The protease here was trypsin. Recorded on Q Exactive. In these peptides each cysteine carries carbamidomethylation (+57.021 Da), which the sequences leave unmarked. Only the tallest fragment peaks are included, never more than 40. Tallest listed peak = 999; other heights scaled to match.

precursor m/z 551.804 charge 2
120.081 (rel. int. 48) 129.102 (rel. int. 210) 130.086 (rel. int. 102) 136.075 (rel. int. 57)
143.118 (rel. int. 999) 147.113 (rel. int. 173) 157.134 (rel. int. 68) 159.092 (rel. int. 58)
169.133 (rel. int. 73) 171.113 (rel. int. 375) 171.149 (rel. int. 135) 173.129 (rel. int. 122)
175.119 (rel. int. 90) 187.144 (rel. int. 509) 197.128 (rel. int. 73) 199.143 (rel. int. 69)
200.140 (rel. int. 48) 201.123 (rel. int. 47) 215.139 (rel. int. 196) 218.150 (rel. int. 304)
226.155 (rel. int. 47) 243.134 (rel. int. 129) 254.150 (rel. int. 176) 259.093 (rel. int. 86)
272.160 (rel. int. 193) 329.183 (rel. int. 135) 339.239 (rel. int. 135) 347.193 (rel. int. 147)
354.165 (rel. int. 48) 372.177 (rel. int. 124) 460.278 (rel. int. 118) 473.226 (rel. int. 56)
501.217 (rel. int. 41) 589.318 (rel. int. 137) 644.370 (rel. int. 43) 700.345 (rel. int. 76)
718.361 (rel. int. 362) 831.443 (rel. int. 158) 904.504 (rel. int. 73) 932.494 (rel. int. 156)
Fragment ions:
y1-H2O 129.102
y1-NH3 130.086
a2 143.118
y1 147.113
b2 171.113
internal LT-CO 187.144
internal LT-H2O 197.128
y2-H2O 200.140
y2-NH3 201.123
internal LT 215.139
y2 218.150
internal LE 243.134
b3-H2O 254.150
internal EE 259.093
b3 272.160
y3-H2O 329.183
y3 347.193
internal LEE-H2O 354.165
internal LEE 372.177
y4 460.278
internal TLEE 473.226
internal EEIE 501.217
y5 589.318
y6-H2O 700.345
y6 718.361
y7 831.443
y8 932.494
Candidate: GLTLEEIEAK (near certain)
Calculated mass: 1101.5918 Da | Matched intensity: 84% | Bond coverage: 8 of 9 | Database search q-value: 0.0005